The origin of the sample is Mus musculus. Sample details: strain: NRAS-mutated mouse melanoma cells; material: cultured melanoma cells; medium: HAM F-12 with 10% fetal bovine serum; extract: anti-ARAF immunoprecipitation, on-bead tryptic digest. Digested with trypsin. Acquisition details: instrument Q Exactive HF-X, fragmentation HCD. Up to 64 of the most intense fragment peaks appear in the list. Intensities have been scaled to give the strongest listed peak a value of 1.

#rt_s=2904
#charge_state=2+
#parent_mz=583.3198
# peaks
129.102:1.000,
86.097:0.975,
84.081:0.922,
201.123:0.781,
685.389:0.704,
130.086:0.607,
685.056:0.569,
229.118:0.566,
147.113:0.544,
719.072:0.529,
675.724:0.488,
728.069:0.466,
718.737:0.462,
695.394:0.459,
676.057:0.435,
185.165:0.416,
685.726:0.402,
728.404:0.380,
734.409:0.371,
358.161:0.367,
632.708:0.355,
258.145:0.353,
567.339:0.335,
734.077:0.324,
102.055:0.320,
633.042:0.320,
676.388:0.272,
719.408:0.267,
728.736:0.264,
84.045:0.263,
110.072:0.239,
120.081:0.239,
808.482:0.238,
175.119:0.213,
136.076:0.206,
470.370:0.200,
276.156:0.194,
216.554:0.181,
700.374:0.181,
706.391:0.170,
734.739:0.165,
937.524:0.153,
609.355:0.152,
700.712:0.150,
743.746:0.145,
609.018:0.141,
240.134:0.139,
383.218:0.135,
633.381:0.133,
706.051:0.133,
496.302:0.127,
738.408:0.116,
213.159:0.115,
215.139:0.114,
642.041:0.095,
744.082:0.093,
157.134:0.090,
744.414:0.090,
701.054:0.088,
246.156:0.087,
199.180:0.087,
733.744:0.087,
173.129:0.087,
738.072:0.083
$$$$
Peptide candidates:
1. DLEIQALHAR [0.99]
Mods: none; Molecular formula: C50H84N16O16; Calculated monoisotopic mass: 1164.6251 Da; Mass error: -0.1 ppm; Intensity explained: 27%; Organism: Mus musculus; Neutral mass: 1164.625 Da
Peak labels:
175.12  y1+
246.16  y2+
383.22  y3+
496.30  y4+
567.34  y5+
695.39  y6+
808.48  y7+
937.52  y8+
229.12  b2+
358.16  b3+
201.12  a2+
84.05  imm. E-H2O
86.10  imm. L/I
102.06  imm. E
110.07  imm. H